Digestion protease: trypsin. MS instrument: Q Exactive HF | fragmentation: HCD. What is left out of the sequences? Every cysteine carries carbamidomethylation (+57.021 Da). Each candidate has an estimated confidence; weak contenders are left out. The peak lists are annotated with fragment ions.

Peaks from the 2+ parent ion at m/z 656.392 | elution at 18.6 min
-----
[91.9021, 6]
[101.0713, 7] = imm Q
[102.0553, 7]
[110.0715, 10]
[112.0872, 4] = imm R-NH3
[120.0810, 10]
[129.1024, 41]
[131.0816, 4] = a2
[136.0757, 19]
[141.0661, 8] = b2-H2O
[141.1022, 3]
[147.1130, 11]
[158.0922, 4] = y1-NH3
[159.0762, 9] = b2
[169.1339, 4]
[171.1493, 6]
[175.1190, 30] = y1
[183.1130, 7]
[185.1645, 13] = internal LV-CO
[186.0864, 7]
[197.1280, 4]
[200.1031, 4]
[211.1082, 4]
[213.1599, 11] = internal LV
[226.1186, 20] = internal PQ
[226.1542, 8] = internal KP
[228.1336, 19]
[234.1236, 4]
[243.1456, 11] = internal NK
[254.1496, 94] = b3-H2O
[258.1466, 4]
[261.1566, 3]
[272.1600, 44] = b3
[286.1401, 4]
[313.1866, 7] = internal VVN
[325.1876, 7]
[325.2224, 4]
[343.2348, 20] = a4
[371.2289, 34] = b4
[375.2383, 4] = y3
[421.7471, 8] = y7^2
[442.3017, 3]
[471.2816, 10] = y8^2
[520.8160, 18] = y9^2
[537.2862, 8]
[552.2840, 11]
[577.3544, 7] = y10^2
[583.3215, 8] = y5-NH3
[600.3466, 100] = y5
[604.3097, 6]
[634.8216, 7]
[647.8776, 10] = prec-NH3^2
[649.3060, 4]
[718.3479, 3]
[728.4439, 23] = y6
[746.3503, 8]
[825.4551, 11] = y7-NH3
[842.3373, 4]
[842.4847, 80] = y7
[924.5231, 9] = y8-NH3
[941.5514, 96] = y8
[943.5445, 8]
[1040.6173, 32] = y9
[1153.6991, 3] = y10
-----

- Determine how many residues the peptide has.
  12 residues in total.

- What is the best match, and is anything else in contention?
  GTLVVNKPQSLR (99%)

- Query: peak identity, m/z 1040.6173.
  The ion y9 accounts for m/z 1040.6173: the last 9 residues (VVNKPQSLR), charge 1+.

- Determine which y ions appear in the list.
  y1, y3, y5, y6, y7, y8, y9 and y10.

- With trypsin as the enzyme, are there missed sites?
  It has none.